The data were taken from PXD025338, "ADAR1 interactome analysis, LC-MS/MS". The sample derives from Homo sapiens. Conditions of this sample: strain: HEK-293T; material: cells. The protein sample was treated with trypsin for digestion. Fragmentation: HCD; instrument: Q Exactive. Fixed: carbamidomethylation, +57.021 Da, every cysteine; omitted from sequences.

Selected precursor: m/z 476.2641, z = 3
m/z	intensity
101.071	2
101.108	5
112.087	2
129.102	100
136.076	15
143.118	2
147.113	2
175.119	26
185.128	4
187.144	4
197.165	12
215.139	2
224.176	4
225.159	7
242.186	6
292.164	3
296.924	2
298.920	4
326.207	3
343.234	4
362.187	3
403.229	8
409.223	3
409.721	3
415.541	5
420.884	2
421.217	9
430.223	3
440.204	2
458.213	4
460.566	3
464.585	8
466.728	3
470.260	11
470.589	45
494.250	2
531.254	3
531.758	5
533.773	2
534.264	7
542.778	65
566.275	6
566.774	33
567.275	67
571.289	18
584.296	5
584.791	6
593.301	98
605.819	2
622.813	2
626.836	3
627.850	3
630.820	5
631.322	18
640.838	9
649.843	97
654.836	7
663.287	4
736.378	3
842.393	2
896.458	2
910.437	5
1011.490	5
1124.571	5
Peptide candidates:
1. KLTPQGQRDLDR (very high)
Molecular formula: C59H103N21O20
Error: +1.2 ppm
Intensity explained: 54%
Bonds covered: 7 of 11
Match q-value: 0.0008
Taxon: Homo sapiens
Neutral mass: 1425.770 Da
Order taken from the database: G6-D9, L10-D11
Fragment annotation:
imm(Q) 101.071
a1 101.108
imm(R-NH3) 112.087
y1 175.119
int LT-CO 187.144
int LT 215.139
b2-H2O 224.176
b2-NH3 225.159
b2 242.186
b3-NH3 326.207
b3 343.234
y9 3+ 362.187
y3 403.229
y7-H2O 2+ 421.217
y7 2+ 430.223
prec-H2O 3+ 470.260
prec-NH3 3+ 470.589
y8 2+ 494.250
y9-H2O 2+ 533.773
y9-NH3 2+ 534.264
y9 2+ 542.778
y10-H2O 2+ 584.296
y10-NH3 2+ 584.791
y10 2+ 593.301
b11 2+ 626.836
y11-H2O 2+ 640.838
y11 2+ 649.843